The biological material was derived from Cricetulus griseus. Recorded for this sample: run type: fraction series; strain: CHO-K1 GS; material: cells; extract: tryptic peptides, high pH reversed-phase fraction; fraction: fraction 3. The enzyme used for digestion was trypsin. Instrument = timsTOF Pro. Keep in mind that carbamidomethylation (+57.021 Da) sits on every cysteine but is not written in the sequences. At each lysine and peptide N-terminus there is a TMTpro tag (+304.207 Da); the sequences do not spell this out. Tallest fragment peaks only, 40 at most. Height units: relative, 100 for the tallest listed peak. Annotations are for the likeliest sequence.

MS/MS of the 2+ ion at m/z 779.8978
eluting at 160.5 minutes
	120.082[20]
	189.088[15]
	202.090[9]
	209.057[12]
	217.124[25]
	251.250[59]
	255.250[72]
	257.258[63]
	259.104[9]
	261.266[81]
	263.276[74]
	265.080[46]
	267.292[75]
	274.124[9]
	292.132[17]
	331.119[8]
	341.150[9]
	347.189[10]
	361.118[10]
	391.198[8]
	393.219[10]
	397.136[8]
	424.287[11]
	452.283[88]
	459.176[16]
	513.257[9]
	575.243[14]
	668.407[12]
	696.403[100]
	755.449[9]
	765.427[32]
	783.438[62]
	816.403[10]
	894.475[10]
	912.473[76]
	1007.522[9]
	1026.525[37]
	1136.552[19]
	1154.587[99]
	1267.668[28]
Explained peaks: immonium F 120.08, y2-H2O 274.12, y2 292.13, a1 424.29, b1 452.28, internal PFSEN 575.24, a3 668.41, b3 696.40, b4-H2O 765.43, b4 783.44, b5-H2O 894.48, b5 912.47, b6 1026.53, b7 1154.59, b8 1267.67
Possible sequences: {"FPFSENQICL": "99%"}
Mods: only the fixed ones; Chemical formula: C65[13C]7H108N14[15N]2O20S; Theoretical neutral mass: 1557.7822 Da; Precursor mass error: -0.7 ppm; Peptide ends: one end was not made by the enzyme; Residues the ladder does not order: P2-F3, C9-L10